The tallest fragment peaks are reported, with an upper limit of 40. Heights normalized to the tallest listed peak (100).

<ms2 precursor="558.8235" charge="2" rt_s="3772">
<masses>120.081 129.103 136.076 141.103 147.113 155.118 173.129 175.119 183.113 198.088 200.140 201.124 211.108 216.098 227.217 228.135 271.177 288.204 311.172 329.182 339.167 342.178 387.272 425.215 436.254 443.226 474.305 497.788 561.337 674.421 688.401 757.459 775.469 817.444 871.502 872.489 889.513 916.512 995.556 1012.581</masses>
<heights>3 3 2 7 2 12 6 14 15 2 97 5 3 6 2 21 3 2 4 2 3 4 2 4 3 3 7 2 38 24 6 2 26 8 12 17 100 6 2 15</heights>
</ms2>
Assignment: NINTISSVLR
Confidence: 0.99
Modifications: none | Error: +2.3 ppm | Intensity explained: 85% | Cleavages seen: 8 of 9 | Protein match: Fragile X mental retardation syndrome-related protein 2 (fxr2, Q6NY99) | Taxon: Danio rerio | Neutral mass: 1115.632 Da
Peak identities:
| m/z | ion |
|---|---|
| 173.129 | IS-CO internal |
| 175.119 | y1 |
| 183.113 | IS-H2O internal |
| 198.088 | NT-H2O internal |
| 200.140 | a2 |
| 201.124 | IS internal |
| 211.108 | b2-NH3 |
| 216.098 | NT internal |
| 228.135 | b2 |
| 271.177 | y2-NH3 |
| 288.204 | y2 |
| 311.172 | INT-H2O internal |
| 329.182 | INT internal |
| 342.178 | b3 |
| 387.272 | y3 |
| 425.215 | b4-H2O |
| 436.254 | y8-H2O^2 |
| 443.226 | b4 |
| 474.305 | y4 |
| 561.337 | y5 |
| 674.421 | y6 |
| 757.459 | y7-H2O |
| 775.469 | y7 |
| 871.502 | y8-H2O |
| 872.489 | y8-NH3 |
| 889.513 | y8 |

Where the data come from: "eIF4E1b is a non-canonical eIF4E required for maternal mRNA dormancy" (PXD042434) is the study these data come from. The sample was prepared from Danio rerio. Anti-GFP agarose immunoprecipitation from oocyte or embryo lysates, on-bead tryptic digestion; nanoLC (PepMap C18, 120 min gradient) on Orbitrap Exploris 480 or Orbitrap Eclipse with FAIMS, data-dependent acquisition. Proteins were proteolysed with trypsin. Fragmentation type: HCD.